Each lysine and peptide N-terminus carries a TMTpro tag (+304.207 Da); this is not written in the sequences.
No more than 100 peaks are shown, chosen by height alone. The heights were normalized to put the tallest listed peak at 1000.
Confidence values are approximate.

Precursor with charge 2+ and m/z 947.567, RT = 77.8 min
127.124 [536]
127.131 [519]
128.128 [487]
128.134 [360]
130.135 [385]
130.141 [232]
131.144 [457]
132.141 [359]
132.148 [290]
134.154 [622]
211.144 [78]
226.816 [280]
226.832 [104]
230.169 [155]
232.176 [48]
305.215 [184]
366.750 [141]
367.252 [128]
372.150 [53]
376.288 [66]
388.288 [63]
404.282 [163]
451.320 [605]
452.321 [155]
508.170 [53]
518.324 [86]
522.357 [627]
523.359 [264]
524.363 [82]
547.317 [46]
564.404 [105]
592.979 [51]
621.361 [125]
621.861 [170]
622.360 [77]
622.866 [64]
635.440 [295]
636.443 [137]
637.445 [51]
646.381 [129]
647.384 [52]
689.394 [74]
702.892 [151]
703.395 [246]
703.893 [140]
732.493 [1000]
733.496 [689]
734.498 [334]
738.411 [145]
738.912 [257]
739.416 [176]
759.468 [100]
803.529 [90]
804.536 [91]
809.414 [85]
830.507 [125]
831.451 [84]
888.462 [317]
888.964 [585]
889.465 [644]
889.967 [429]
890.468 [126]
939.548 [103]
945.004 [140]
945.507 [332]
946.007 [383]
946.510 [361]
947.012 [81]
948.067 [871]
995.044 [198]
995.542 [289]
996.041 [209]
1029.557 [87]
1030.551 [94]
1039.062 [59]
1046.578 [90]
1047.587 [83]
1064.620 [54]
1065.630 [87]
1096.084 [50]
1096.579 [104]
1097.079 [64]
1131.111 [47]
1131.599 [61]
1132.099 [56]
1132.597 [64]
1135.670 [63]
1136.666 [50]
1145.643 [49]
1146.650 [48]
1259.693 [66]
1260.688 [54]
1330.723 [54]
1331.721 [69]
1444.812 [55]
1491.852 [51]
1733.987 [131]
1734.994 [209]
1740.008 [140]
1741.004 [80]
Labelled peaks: 451.320 is y1 +K, 564.404 is y2 +L, 635.440 is y3 +A, 1064.620 is y7, 1135.670 is y8 +A, 404.282 is b1 +V, 518.324 is b2 +N, 646.381 is b3 +Q, 759.468 is b4 +L, 830.507 is b5 +A, 1046.578 is b7 +SE, 1145.643 is b8 +V, 1259.693 is b9 +N, 1330.723 is b10 +A, 1029.557 is b7-NH3, 376.288 is a1, 305.215 is intact tag, 127.124 is reporter ion, 127.131 is reporter ion, 128.128 is reporter ion, 128.134 is reporter ion, 130.135 is reporter ion, 130.141 is reporter ion, 131.144 is reporter ion, 132.141 is reporter ion, 132.148 is reporter ion, 134.154 is reporter ion, 452.321 is y1 13C, 636.443 is y3 13C, 637.445 is y3 13C2, 647.384 is b3 13C, 1030.551 is b7-NH3 13C, 1047.587 is b7 13C, 1136.666 is y8 13C, 1146.650 is b8 13C, 1260.688 is b9 13C, 1331.721 is b10 13C
Top candidate: VNQLASEVNALK, probability 0.99
Share of listed intensity explained: 37%; Organism: Bdellovibrio bacteriovorus; Residues the ladder does not order: S6-E7

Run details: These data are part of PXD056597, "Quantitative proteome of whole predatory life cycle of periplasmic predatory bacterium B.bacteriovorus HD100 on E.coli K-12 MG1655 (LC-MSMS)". Sample species: Bdellovibrio bacteriovorus HD100. Conditions of this sample: strain: HD100 and K-12 MG1655; material: cell pellet; genotype: wild type; medium: Ca/HEPES buffer. Protease: trypsin. Instrument = Orbitrap Fusion Lumos.